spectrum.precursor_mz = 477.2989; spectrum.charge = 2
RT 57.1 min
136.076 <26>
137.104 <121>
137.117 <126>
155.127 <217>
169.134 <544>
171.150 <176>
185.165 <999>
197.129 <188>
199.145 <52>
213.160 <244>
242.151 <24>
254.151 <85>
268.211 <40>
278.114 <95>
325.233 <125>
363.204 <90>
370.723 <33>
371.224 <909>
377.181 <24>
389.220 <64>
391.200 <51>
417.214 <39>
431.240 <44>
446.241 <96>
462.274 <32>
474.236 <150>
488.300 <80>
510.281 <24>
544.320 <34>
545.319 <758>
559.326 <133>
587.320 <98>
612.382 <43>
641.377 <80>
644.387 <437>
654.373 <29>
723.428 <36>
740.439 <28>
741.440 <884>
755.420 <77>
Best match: LVPVGYGIK[+8.0142]
How sure: 99%
Alternatives: none in contention
Modified residues: a heavy SILAC label on K9
Precursor mass error: -0.5 ppm
Share of listed intensity explained: 83%
Bond coverage: 7 of 8
Taxon: Homo sapiens
Observed mass: 952.583 Da
Fragment assignments:
136.076 <26> [imm(Y)]
137.104 <121> [none]
137.117 <126> [y1-H2O]
155.127 <217> [y1]
169.134 <544> [internal VP-CO]
171.150 <176> [none]
185.165 <999> [a2]
197.129 <188> [internal VP]
199.145 <52> [none]
213.160 <244> [b2]
242.151 <24> [none]
254.151 <85> [internal PVG]
268.211 <40> [y2]
278.114 <95> [internal GYG]
325.233 <125> [y3]
363.204 <90> [none]
370.723 <33> [none]
371.224 <909> [y7 2+]
377.181 <24> [internal VGYG]
389.220 <64> [none]
391.200 <51> [internal GYGI]
417.214 <39> [internal PVGY]
431.240 <44> [none]
446.241 <96> [none]
462.274 <32> [none]
474.236 <150> [internal PVGYG]
488.300 <80> [y4]
510.281 <24> [none]
544.320 <34> [none]
545.319 <758> [y5]
559.326 <133> [none]
587.320 <98> [internal PVGYGI]
612.382 <43> [none]
641.377 <80> [none]
644.387 <437> [y6]
654.373 <29> [none]
723.428 <36> [none]
740.439 <28> [none]
741.440 <884> [y7]
755.420 <77> [none]

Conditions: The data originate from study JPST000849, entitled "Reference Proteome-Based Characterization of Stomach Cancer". Material from Homo sapiens was analysed. Experimental condition: strain: MKN-74; material: cells; health: stomach cancer; fraction: fraction 7. Digest: trypsin. Fragmentation was carried out by HCD, with Q Exactive as the instrument.